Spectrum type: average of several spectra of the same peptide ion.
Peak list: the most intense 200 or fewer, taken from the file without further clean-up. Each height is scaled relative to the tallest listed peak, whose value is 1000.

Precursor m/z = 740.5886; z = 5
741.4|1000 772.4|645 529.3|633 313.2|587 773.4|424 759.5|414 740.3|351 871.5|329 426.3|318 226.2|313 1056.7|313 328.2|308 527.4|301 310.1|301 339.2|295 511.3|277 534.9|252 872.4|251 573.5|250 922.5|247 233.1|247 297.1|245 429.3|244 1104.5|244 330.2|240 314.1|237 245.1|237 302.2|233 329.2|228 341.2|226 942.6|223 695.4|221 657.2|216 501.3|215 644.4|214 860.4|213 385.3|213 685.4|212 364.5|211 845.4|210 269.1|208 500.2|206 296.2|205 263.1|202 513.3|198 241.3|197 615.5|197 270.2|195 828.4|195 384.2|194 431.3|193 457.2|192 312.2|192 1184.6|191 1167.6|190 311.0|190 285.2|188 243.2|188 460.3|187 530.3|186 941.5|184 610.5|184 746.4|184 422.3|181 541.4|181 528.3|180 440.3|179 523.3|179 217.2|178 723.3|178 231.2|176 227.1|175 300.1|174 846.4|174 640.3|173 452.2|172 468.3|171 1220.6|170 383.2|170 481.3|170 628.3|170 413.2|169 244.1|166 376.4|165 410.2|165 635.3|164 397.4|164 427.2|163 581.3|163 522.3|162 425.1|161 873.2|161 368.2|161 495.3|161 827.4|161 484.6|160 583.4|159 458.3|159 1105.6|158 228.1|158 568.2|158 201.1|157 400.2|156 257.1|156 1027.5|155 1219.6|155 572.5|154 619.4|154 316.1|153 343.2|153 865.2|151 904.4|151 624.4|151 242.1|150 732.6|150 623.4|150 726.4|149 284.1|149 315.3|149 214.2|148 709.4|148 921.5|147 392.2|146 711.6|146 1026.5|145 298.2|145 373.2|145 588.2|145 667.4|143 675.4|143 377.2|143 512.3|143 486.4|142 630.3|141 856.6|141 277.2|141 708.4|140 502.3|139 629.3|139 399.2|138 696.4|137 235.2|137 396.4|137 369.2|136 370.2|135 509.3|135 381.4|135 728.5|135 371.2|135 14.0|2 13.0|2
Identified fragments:
- y_4, 529.3
- y_5 +D, 644.4
- y_7 +GA, 772.4
- y_8 +V, 871.5
- y_9 +A, 942.6
- y_10 +N, 1056.7
- y_11 +Q, 1184.6
- b_6, 588.2
- b_7 +S, 675.4
- b_8 +A, 746.4
- b_9 +V, 845.4
- y_4-H2O, 511.3
- b_9-H2O, 827.4
- b_10-NH3, 941.5
- y_4 iso1, 530.3
Candidate sequences:
1. QYGPAASAVILPQLTSQNVTFDNVQNAVGADLQIR (prob. 90%)
Theoretical neutral mass: 3697.9064 Da
Intensity explained: 13%
Backbone bonds with an ion: 11 of 34
Source protein: Formate-dependent phosphoribosylglycinamide formyltransferase (purT, P33221)
Protein positions: 317-351
Taxon: Escherichia coli

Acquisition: Material from Escherichia coli was analysed. Fragmentation: HCD. Fragment masses are of low resolution, good to about 0.5 m/z.